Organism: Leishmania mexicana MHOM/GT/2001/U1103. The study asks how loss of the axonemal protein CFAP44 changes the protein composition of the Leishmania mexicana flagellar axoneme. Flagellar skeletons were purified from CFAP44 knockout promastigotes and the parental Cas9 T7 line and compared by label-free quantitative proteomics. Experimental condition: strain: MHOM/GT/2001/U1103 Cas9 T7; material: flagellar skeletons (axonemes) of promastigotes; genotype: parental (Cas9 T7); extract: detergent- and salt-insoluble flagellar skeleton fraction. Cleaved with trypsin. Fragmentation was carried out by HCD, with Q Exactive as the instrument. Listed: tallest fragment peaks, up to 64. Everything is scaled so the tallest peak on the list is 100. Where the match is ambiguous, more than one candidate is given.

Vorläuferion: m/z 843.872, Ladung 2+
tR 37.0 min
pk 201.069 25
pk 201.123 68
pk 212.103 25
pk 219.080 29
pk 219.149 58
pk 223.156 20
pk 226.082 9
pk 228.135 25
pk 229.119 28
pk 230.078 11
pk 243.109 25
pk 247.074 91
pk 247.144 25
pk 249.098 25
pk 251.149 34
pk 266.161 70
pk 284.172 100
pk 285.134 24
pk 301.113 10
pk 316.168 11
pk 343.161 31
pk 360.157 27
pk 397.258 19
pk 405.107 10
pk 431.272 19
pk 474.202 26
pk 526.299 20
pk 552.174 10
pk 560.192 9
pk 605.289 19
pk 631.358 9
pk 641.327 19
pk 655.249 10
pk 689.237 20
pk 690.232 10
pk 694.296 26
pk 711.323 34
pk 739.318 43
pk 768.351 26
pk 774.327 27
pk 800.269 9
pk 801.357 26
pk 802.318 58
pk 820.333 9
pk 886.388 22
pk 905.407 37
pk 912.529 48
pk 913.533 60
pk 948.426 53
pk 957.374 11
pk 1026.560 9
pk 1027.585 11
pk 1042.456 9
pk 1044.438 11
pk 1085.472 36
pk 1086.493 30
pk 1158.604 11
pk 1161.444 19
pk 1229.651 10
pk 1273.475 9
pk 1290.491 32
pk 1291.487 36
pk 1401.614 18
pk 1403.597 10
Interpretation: MDLNQHFC[Carbamidomethyl]DELHK, 99%
Elemental formula: C71H107N21O23S2; Explained intensity: 45%; Backbone bonds with an ion: 10 of 12; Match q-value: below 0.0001; Protein match: Paraflagellar rod component (LMXM_29_2850, E9B159); Protein positions: 62-74; Taxon: Leishmania mexicana; Measured neutral mass: 1685.729 Da; Stretches of unproven order: M1-D2, H12-K13
Marked peaks:
284.17: y2 +HK
397.26: y3 +L
526.30: y4 +E
641.33: y5 +D
801.36: y6 +C[Carbamidomethyl]
948.43: y7 +F
1085.47: y8 +H
247.07: b2 +MD
360.16: b3 +L
474.20: b4 +N
739.32: b6 +QH
886.39: b7 +F
1161.44: b9 +C[Carbamidomethyl]D
1290.49: b10 +E
266.16: y2-H2O
1273.48: b10-NH3
219.08: a2
711.32: a6
343.16: DLN internal
405.11: C[Carbamidomethyl]DE internal
552.17: FC[Carbamidomethyl]DE internal
560.19: HFC[Carbamidomethyl]D internal
1291.49: b10 M+1